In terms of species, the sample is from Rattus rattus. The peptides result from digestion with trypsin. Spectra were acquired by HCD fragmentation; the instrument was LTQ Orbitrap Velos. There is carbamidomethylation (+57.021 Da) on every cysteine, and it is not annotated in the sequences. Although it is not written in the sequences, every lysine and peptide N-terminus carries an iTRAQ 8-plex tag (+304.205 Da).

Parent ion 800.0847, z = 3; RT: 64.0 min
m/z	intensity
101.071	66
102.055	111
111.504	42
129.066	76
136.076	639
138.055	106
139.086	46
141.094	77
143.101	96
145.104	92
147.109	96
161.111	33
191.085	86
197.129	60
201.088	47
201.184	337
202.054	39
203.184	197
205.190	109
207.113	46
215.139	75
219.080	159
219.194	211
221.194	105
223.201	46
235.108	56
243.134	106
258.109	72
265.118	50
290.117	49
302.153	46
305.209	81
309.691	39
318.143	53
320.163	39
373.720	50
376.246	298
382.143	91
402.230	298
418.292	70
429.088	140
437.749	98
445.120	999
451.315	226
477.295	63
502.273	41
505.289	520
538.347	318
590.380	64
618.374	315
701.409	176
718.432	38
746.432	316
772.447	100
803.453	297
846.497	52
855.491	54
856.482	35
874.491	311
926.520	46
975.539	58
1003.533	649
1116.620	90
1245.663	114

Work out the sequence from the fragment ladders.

Converting the precursor at m/z 800.0847 (3+) to neutral mass gives 2397.232 Da.

Stepping through the y ions from the C-terminus, beginning from water plus a proton (19.018):
y1 451.315: +432.297 = K(+304.21)
y2 538.347: +87.032 = S
y3 701.409: +163.062 = Y
y4 772.447: +71.038 = A
Intact peptide (MH+) less the final y ion: 1625.79 = residues not identified by this step

Here is the b series, read from the N-terminus and starting from a proton (1.007):
b1 376.246: +375.239 = A with the terminal +304.21
b2 505.289: +129.043 = E
b3 618.374: +113.085 = L/I
b4 746.432: +128.058 = Q
b5 803.453: +57.021 = G
b6 874.491: +71.038 = A
b7 1003.533: +129.042 = E
b8 1116.620: +113.087 = L/I
b9 1245.663: +129.043 = E

b 1245.663 plus y 772.447 differs from the neutral mass plus two protons by 381.14 = residues not identified by this step

Result: AELQGAELE<381.14>AYSK, incomplete where a mass is shown. L = Leu or Ile.

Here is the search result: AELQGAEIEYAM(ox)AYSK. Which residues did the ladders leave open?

Gap 381.14 -> YAM(ox) (381.136)
Peptide mass: 2397.235 Da (calculated).

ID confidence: 99%
Peaks accounted for:
- imm. Q, 101.071
- imm. E, 102.055
- int(GA), 129.066
- imm. Y, 136.076
- int(AM(ox)-CO), 191.085
- int(AE), 201.088
- int(YA-CO), 207.113
- int(EL-CO), 215.139
- int(AM(ox)), 219.080
- int(YA), 235.108
- int(EL), 243.134
- int(GAE), 258.109
- int(AM(ox)A), 290.117
- whole tag, 305.209
- b1, 376.246
- int(YAM(ox)), 382.143
- y1, 451.315
- a2, 477.295
- b2, 505.289
- y2, 538.347
- a3, 590.380
- b3, 618.374
- y3, 701.409
- a4, 718.432
- b4, 746.432
- y4, 772.447
- b5, 803.453
- a6, 846.497
- y5-CH4SO, 855.491
- b6-H2O, 856.482
- b6, 874.491
- y6-CH4SO, 926.520
- a7, 975.539
- b7, 1003.533
- b8, 1116.620
- b9, 1245.663